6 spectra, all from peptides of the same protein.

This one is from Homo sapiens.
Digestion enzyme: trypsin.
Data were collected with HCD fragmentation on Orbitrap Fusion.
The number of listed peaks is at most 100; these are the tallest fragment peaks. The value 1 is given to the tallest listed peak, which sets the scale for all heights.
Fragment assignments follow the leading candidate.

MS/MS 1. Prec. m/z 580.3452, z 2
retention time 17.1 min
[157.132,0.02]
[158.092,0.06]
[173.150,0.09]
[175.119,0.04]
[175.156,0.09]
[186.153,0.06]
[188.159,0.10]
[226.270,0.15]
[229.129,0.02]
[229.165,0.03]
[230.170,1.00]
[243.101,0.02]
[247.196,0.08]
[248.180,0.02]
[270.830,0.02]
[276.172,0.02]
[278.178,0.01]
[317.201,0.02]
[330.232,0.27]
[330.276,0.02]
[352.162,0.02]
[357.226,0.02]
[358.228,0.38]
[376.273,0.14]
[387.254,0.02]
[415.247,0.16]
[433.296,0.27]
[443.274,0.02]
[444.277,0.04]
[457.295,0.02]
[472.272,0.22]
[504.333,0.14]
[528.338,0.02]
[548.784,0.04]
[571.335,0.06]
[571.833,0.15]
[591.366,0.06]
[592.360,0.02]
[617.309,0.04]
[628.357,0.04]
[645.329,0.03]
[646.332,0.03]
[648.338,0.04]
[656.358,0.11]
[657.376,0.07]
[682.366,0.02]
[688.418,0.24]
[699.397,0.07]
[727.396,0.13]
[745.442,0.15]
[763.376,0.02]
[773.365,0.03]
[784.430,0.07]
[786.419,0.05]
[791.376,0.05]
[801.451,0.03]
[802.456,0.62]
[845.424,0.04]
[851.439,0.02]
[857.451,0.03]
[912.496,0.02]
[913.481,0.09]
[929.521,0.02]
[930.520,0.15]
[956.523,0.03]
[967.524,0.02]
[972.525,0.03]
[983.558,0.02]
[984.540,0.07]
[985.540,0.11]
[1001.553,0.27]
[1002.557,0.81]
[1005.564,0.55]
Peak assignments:
ion	m/z
tag ion	230.170
a1	330.232
b1	358.228
y1	376.273
a2	387.254
b2	415.247
y2	433.296
a3	444.277
b3	472.272
y3	504.333
prec-H2O^2+	571.335
prec-NH3^2+	571.833
y4	591.366
a5	628.357
b5	656.358
y5	688.418
a6	699.397
b6	727.396
y6	745.442
b7	784.430
y7	802.456
Match: (tmt)-QGGPSAGK(tmt) (prob. 99%)

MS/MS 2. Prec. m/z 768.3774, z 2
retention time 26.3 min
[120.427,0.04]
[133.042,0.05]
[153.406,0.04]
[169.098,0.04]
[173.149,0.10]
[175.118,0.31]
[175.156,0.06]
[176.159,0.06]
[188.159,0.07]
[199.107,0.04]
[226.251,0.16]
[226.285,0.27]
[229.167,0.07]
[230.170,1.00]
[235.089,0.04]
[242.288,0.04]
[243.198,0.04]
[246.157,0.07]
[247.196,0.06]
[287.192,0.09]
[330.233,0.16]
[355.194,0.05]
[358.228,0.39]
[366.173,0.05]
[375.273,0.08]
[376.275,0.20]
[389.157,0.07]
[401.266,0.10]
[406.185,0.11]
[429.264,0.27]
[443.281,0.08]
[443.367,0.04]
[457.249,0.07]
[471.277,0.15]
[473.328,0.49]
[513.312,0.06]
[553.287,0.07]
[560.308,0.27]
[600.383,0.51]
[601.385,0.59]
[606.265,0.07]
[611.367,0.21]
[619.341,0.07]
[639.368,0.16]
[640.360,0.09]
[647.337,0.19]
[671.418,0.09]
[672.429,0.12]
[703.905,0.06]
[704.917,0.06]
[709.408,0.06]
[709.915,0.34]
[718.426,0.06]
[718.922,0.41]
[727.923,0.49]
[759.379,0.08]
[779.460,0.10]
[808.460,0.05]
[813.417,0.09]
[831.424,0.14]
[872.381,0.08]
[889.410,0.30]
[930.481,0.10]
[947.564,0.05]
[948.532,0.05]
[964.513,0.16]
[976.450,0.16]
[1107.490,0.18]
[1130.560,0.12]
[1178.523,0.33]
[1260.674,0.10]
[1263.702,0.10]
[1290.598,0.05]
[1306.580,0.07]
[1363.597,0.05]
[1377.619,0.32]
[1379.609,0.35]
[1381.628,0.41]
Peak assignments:
ion	m/z
immonium C(cam)	133.042
y1	175.118
tag ion	230.170
y2	246.157
a1	330.233
PSVA internal	355.194
b1	358.228
y3-NH3	389.157
a2	401.266
y3	406.185
b2	429.264
b3	560.308
y5	606.265
a4	619.341
b4	647.337
prec-H2O^2+	759.379
b6-H2O	813.417
b6	831.424
y8-NH3	872.381
y8	889.410
b7	930.481
y9	976.450
y10	1107.490
b9	1130.560
y11	1178.523
b10	1290.598
Match: (tmt)-QAMSPSVAEC(cam)AR (prob. 99%)

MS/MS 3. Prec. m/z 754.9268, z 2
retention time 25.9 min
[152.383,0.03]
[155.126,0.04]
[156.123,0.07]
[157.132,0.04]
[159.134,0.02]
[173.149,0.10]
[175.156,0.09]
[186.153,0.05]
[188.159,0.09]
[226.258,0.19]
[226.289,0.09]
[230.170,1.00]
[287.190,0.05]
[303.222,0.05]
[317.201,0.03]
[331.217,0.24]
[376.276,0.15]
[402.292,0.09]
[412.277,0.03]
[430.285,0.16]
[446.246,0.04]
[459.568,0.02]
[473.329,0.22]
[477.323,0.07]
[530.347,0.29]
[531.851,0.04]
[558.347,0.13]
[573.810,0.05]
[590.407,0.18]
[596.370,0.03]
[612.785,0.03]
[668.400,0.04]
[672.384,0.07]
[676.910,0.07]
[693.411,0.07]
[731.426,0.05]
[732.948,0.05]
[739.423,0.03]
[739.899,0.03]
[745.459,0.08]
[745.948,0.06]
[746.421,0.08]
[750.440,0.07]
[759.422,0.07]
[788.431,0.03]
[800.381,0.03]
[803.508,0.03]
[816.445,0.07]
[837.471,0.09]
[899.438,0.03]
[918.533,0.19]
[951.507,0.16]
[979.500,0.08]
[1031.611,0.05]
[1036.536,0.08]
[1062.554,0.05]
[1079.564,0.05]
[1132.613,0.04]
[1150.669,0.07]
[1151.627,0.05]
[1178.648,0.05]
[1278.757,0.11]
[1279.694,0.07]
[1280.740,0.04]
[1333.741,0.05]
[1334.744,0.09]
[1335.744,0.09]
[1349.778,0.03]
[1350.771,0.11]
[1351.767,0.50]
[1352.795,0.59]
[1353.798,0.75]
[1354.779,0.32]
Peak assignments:
ion	m/z
tag ion	230.170
a1	303.222
b1	331.217
y1	376.276
a2	402.292
b2-H2O	412.277
b2	430.285
y2	473.329
y3	530.347
b3	558.347
b4	672.384
y4	693.411
a5	731.426
prec-NH3^2+	746.421
y5	750.440
b5	759.422
b6	816.445
y6	837.471
y7	951.507
b7	979.500
b8	1036.536
y8-NH3	1062.554
y8	1079.564
y9	1178.648
Match: (tmt)-TVQNSGYGPK(tmt) (prob. 99%)

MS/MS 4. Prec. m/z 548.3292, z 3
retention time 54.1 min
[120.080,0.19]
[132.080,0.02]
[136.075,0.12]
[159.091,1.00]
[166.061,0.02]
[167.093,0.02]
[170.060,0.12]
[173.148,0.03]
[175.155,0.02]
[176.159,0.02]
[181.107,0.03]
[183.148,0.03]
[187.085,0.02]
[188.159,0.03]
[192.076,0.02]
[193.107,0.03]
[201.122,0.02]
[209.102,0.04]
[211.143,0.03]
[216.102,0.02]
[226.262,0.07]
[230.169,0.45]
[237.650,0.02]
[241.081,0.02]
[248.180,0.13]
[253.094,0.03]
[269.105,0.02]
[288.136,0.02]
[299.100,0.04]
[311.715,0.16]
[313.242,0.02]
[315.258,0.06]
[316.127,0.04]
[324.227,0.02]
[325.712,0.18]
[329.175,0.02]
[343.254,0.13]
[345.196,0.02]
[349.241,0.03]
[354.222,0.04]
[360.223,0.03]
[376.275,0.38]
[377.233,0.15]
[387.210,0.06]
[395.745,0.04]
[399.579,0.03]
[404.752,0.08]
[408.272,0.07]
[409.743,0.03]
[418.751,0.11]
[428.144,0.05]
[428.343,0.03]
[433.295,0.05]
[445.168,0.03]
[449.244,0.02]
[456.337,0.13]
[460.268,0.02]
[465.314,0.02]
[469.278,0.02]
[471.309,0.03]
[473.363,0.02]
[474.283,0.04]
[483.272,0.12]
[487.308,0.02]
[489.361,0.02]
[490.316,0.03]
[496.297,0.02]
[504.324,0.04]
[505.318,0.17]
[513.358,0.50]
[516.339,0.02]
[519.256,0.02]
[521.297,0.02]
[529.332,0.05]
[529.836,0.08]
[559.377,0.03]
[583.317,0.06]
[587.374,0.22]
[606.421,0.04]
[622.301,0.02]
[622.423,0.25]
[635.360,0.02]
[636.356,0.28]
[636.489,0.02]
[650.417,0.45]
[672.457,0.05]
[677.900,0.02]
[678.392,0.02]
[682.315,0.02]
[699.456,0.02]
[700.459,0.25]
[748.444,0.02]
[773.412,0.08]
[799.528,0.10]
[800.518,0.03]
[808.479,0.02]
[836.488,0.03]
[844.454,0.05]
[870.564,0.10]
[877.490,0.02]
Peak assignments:
ion	m/z
immonium F	120.080
tag ion	230.169
PLL internal	324.227
a1	349.241
y1	376.275
b1	377.233
y4^2+	387.210
y2-H2O	487.308
y2	505.318
a3	559.377
b3	587.374
y3	636.356
b4	700.459
y4	773.412
b5	799.528
y5	844.454
b6	870.564
Match: (tmt)-FPLLVAHMEK(tmt) (prob. 99%)

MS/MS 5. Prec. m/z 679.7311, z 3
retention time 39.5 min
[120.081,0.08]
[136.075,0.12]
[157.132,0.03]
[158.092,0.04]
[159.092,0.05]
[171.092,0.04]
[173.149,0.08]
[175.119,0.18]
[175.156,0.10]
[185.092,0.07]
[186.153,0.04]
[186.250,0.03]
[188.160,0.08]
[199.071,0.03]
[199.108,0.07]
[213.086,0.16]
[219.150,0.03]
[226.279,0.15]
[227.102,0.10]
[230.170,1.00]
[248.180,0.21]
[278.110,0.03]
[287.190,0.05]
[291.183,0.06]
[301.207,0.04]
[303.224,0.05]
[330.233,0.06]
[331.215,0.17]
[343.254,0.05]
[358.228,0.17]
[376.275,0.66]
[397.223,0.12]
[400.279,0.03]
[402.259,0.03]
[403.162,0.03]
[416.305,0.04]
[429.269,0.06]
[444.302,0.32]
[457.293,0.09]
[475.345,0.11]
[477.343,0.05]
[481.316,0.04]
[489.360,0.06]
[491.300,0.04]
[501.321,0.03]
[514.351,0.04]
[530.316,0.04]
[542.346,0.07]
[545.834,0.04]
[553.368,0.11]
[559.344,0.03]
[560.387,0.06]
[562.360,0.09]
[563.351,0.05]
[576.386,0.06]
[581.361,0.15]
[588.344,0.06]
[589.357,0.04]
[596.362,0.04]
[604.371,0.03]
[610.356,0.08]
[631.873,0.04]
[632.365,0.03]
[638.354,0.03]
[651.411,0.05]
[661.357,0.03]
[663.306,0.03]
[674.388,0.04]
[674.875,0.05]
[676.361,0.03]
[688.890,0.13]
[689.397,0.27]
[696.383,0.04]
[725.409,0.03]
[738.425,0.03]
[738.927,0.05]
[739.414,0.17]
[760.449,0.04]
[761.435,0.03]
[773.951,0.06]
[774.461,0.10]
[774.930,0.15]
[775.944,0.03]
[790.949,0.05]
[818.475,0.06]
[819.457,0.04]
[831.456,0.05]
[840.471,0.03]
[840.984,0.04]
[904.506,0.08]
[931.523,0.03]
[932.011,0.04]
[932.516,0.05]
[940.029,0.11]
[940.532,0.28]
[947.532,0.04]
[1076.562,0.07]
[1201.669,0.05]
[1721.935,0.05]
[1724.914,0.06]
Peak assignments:
ion	m/z
immonium F	120.081
tag ion	230.170
a1	330.233
b1	358.228
y1	376.275
b2	457.293
b4^2+	481.316
y2	489.360
b5^2+	545.834
y3	560.387
b3	604.371
b6^2+	610.356
b7^2+	674.875
b8^2+	739.414
b9^2+	774.930
y9^2+	790.949
y5	818.475
b10^2+	831.456
y10^2+	840.471
y6	947.532
y7	1076.562
Match: (tmt)-QVFK(tmt)EEEEAIK(tmt) (prob. 99%)

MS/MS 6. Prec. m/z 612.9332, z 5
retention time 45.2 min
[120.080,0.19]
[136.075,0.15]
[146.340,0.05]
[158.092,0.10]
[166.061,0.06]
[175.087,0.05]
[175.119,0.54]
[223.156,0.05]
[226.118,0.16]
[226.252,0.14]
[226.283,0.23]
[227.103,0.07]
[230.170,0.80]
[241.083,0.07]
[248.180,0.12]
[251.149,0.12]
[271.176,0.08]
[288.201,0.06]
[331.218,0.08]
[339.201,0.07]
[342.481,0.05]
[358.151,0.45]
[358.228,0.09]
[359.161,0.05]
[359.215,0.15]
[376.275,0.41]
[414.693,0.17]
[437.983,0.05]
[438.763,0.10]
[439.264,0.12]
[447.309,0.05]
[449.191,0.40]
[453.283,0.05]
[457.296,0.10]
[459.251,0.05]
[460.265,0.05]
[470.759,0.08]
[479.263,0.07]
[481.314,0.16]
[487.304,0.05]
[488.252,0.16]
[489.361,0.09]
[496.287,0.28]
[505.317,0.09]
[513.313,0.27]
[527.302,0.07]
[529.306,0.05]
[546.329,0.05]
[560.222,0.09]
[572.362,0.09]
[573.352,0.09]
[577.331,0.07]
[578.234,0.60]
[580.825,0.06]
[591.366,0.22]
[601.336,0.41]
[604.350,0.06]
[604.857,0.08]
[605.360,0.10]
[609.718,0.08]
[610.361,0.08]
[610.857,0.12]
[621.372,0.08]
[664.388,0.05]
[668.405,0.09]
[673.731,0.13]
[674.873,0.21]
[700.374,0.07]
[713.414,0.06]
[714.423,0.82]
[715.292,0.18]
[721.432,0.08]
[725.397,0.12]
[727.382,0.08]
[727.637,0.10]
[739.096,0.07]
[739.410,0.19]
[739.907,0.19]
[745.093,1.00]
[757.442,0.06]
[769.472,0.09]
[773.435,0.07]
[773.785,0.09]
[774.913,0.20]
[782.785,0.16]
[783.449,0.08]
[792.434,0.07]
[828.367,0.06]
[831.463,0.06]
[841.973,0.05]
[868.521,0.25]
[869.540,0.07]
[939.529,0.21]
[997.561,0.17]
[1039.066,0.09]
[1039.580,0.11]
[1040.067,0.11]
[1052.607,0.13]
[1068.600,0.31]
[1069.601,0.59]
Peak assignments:
ion	m/z
immonium F	120.080
y1-NH3	158.092
y1	175.119
tag ion	230.170
y6^2+	358.151
b1	358.228
y7^2+	414.693
y4	449.191
b2	457.296
b4^2+	481.314
y5-H2O	560.222
K(tmt)VD internal	572.362
y5	578.234
b6^2+	610.361
b6^2+ iso1	610.857
b11^3+	673.731
b7^2+	674.873
y10^2+	700.374
y6	715.292
b8^2+	739.410
b8^2+ iso1	739.907
b13^3+	745.093
b9^2+	774.913
b14^3+	782.785
y12^2+	792.434
y7	828.367
b10^2+	831.463
Match: (tmt)-QVFK(tmt)EEEEAIK(tmt)VDLHEGC(cam)GR (prob. 99%)

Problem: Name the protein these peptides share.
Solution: E3 ubiquitin-protein ligase MYCBP2 (MYCBP2, O75592).